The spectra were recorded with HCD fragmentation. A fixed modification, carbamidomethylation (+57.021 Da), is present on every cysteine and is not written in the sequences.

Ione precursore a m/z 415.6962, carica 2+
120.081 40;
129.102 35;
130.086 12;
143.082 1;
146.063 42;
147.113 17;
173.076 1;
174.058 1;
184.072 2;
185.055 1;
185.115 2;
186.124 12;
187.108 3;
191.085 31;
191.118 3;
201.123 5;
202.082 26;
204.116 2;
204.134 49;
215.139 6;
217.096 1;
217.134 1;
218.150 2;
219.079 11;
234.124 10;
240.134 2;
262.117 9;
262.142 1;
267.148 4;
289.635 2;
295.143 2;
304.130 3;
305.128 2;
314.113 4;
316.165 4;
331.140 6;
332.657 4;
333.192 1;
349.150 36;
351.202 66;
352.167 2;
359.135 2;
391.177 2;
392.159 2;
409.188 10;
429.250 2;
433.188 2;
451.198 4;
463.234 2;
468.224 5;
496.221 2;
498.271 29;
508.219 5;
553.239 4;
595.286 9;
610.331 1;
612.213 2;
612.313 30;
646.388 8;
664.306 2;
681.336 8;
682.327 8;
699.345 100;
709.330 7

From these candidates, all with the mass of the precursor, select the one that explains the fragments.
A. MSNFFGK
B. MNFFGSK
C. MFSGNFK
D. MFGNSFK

Choice A, MSNFFGK.

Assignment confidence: firm, 99%
Peak identities:
| m/z | ion |
|---|---|
| 120.081 | Imm-F |
| 129.102 | y1-H2O |
| 130.086 | y1-NH3 |
| 147.113 | y1 |
| 184.072 | int(SN-H2O) |
| 186.124 | y2-H2O |
| 187.108 | y2-NH3 |
| 191.085 | a2 |
| 202.082 | int(SN) |
| 204.134 | y2 |
| 219.079 | b2 |
| 234.124 | int(NF-CO) |
| 262.117 | int(NF) |
| 267.148 | int(FF-CO) |
| 295.143 | int(FF) |
| 305.128 | a3 |
| 331.140 | int(SNF-H2O) |
| 333.192 | y3-H2O |
| 349.150 | int(SNF) |
| 351.202 | y3 |
| 352.167 | int(FFG) |
| 409.188 | int(NFF) |
| 496.221 | int(SNFF) |
| 498.271 | y4 |
| 595.286 | y5-NH3 |
| 612.313 | y5 |
| 681.336 | y6-H2O |
| 699.345 | y6 |